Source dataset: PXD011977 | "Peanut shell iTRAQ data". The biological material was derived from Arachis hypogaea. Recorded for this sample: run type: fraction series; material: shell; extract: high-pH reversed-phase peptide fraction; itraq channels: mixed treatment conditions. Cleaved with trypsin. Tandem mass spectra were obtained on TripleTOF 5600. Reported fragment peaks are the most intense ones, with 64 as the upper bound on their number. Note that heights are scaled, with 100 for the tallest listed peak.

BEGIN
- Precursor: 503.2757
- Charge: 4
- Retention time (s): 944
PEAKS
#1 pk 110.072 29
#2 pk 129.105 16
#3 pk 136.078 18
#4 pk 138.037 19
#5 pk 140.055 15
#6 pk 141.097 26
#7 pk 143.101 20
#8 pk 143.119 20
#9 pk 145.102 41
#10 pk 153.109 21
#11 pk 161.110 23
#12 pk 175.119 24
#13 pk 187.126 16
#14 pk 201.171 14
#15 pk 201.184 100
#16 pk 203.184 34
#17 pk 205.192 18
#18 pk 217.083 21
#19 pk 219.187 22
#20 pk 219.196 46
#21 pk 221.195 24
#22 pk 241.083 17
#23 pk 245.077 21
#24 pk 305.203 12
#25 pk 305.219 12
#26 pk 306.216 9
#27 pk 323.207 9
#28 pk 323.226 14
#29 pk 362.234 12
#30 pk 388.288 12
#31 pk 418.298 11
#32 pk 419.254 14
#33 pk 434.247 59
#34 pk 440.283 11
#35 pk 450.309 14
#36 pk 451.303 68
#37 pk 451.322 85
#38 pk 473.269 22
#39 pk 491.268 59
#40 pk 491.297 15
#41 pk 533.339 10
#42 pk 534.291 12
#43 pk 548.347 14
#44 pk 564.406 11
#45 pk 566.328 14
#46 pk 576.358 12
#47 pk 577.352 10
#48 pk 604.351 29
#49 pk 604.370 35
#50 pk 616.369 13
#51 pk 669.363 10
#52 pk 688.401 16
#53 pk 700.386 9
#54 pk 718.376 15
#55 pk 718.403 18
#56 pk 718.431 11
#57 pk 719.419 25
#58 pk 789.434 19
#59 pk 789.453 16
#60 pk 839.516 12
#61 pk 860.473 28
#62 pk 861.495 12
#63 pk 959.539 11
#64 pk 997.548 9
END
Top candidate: [iTRAQ8plex]-EGLNAAVDEENIK[iTRAQ8plex]
Confidence in the match: 0.99
Modifications: an iTRAQ 8-plex tag on the N-terminus and an iTRAQ 8-plex tag on K13
Theoretical neutral mass: 2009.0891 Da
Error: -7.6 ppm
Matched intensity: 26%
Bond coverage: 9 of 12
Neutral mass: 2009.074 Da
Residues the ladder does not order: D8-N11
Peak annotations: 451.322 y1, 491.268 b2, 434.247 b1, 604.370 b3, 860.473 b6, 473.269 b2-H2O, 789.434 b5, 718.403 b4, 576.358 a3, 564.406 y2, 959.539 b7, 700.386 b4-H2O